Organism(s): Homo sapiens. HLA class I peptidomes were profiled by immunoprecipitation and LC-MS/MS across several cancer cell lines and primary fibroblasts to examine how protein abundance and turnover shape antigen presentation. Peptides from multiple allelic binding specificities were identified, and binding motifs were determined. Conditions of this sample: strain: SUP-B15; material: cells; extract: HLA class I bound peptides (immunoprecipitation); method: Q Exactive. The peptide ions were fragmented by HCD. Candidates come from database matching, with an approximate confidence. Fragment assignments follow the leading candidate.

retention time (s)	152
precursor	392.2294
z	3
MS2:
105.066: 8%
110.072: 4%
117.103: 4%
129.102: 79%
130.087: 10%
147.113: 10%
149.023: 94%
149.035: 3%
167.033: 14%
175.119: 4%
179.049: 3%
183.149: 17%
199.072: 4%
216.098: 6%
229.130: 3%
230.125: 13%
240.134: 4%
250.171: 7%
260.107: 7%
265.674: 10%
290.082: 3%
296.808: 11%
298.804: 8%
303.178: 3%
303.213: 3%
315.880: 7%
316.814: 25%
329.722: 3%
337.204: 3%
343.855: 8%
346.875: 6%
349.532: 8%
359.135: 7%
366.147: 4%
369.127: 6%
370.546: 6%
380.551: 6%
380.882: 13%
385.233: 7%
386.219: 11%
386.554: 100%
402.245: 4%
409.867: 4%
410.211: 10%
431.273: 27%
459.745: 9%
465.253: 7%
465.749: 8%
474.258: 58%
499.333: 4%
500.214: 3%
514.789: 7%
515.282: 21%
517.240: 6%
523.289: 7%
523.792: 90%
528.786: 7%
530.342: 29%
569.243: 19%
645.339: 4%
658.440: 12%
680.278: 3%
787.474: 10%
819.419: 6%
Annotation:
- y1, 147.113
- y2, 303.213
- y3, 431.273
- y4, 530.342
- y4^2, 265.674
- y5, 658.440
- y5^2, 329.722
- y6, 787.474
- y7^2, 474.258
- y8^2, 523.792
- y8^3, 349.532
- b4, 517.240
- b5, 645.339
- b8^2, 514.789
- y1-18, 129.102
- y1-17, 130.087
- y6-18^2, 385.233
- y7-18^2, 465.253
- y7-17^2, 465.749
- y8-17^2, 515.282
- b4-17, 500.214
- p-18^3, 386.219
- p-17^3, 386.554
- internal-VC[+57.0215], 260.107
- internal-C[+57.0215]E, 290.082
Top hit: KVC[+57.0215]EKVQRK
Confidence: 0.99
Molecular formula: C49H91N17O14S; Calculated mass: 1173.6652 Da; Neutral mass: 1173.666 Da; Residues whose order the peaks leave open: none